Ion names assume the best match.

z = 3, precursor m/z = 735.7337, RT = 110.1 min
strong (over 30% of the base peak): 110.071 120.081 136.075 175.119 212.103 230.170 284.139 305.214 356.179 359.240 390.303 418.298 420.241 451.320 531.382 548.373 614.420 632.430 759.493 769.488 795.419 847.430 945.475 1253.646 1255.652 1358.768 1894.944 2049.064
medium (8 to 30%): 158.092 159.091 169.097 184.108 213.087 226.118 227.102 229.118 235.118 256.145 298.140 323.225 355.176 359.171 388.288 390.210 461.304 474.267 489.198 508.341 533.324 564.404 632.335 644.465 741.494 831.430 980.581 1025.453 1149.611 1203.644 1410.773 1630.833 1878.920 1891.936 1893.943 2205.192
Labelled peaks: [(120.081, "immonium F"), (158.092, "y1-NH3"), (175.119, "y1"), (305.214, "cleaved tag"), (359.240, "y3"), (420.241, "b1"), (474.267, "y4"), (489.198, "int(PFED)"), (533.324, "b2"), (795.419, "b4"), (847.430, "y7"), (1358.768, "b6"), (1410.773, "y9"), (2205.192, "prec")]
Rank 1: [+304.2071]-DLFDMK[+304.2071]PFEDALR - secure, 99%
Error: -0.2 ppm; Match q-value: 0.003; Order not shown by the fragments: F3-D4, M5-K6, P7-E9, A11-L12

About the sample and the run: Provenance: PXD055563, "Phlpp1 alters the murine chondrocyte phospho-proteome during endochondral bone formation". Biological source: Mus musculus. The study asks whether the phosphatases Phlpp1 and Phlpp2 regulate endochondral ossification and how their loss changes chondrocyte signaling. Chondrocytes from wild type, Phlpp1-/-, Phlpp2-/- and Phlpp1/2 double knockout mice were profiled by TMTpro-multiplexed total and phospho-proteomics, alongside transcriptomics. Sample conditions: material: chondrocytes; extract: total protein (unenriched); fraction: 08. The digesting enzyme was trypsin. The peptides were measured on Orbitrap Fusion Lumos.